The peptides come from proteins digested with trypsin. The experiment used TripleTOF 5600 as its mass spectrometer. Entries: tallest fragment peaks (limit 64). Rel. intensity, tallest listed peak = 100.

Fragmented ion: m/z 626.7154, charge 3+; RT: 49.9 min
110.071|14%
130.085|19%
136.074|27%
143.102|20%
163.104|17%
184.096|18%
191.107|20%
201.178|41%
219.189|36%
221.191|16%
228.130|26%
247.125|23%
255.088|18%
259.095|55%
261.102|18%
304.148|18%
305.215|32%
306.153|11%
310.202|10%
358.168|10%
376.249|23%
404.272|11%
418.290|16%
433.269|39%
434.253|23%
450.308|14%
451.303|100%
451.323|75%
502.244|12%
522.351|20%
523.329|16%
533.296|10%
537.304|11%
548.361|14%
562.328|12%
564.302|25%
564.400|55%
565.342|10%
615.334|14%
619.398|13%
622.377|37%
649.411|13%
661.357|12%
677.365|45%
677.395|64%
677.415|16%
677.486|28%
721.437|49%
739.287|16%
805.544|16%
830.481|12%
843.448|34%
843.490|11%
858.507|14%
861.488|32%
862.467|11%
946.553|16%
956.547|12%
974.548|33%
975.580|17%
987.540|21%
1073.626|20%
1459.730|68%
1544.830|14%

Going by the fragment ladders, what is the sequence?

Taking the precursor at m/z 626.7154 with its charge of 3+, we get a neutral mass of 1877.124 Da.

y ions, from the C-terminus, starting at water plus a proton (19.018):
y1 451.323: +432.305 = K(+304.21)
y2 564.400: +113.077 = L/I
y3 677.486: +113.086 = L/I
y4 805.544: +128.058 = Q
Last y ion to MH+: 1072.59 = residues not identified by this step

b ladder, read from the N-terminal end, beginning with a proton (1.007):
b1 433.269: +432.262 = Q with the terminal +304.21
b2 564.302: +131.033 = M
b3 677.395: +113.093 = L/I
b5 861.488: +184.093 = a gap consistent with P + S
b7 1073.626: +212.138 = a gap consistent with L/I + V

So far the sequence reads (itraq8)-QML[184.093 Da][212.138 Da]QLLK(itraq8), with masses in place of the unread parts. Any L could be I.

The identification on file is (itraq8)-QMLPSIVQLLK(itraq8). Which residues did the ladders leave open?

PS accounts for the 184.093 gap (calc. 184.085).
IV accounts for the 212.138 gap (calc. 212.152).
Total: 1877.163 Da calculated, 1877.124 Da from the precursor.

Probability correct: 99%
Peak labels: 433.27: b1, 451.32: y1, 564.30: b2, 564.40: y2, 649.41: a3, 677.40: b3, 677.49: y3, 805.54: y4, 861.49: b5, 956.55: b6-H2O, 974.55: b6, 1073.63: b7